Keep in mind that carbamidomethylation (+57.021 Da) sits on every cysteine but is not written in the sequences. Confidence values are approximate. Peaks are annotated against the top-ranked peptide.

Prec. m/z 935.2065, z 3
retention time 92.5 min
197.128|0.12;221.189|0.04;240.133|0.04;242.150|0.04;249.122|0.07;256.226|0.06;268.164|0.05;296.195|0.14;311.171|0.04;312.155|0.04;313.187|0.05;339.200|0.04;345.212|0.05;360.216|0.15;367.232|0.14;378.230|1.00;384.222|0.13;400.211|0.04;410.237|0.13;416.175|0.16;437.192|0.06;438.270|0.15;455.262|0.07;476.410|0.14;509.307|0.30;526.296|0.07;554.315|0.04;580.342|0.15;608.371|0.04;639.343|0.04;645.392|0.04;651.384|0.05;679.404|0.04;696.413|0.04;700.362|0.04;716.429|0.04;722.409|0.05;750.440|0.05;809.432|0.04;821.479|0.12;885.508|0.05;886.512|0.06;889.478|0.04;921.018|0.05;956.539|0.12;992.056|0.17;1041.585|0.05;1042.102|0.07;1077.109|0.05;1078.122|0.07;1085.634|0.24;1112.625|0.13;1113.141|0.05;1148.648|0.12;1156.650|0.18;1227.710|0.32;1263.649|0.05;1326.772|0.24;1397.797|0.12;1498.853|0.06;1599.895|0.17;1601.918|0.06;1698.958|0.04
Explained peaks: y3 +PTK 345.212 | y6 +ATK 645.392 | y7 +A 716.429 | y9 +AV 886.512 | y12 +GAA 1085.634 | y13 +A 1156.650 | y14 +A 1227.710 | y15 +V 1326.772 | y16 +A 1397.797 | y17 +T 1498.853 | y18 +T 1599.895 | y19 +V 1698.958 | y20^2 +A 885.508 | y21^2 +A 921.018 | y22^2 +A 956.539 | y23^2 +A 992.056 | y24^2 +V 1041.585 | y25^2 +A 1077.109 | y26^2 +A 1112.625 | b4 311.171 | b5 +V 410.237 | b6 +V 509.307 | b7 +A 580.342 | b8 +A 651.384 | b9 +A 722.409 | b10 +V 821.479 | internal PV 197.128 | internal AAP 240.133 | internal VAA 242.150 | internal APV 268.164 | internal PVV 296.195 | internal VAAA 313.187 | internal AAPV 339.200 | internal APVV 367.232 | internal PVVAA 438.270
Hits:
* AAAPVVAAAVAAAAVTTAVAAGAAAVAATKPTK (0.98)
PTMs: none
Precursor mass error: +0.3 ppm
Intensity explained: 57%
Cleavages seen: 22 of 32
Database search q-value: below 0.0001
Source protein: PPM-type phosphatase domain-containing protein (A0A7M7G8C3)
Location: 1480-1512
Precursor neutral mass: 2802.598 Da
Stretches of unproven order: A1-P4, G22-A24, A25-V26, A28-K30, P31-K33

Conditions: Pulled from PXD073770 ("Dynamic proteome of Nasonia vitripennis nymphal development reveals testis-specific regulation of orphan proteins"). Taxonomy: Nasonia vitripennis. The digesting enzyme was trypsin. The instrument used was Q Exactive HF.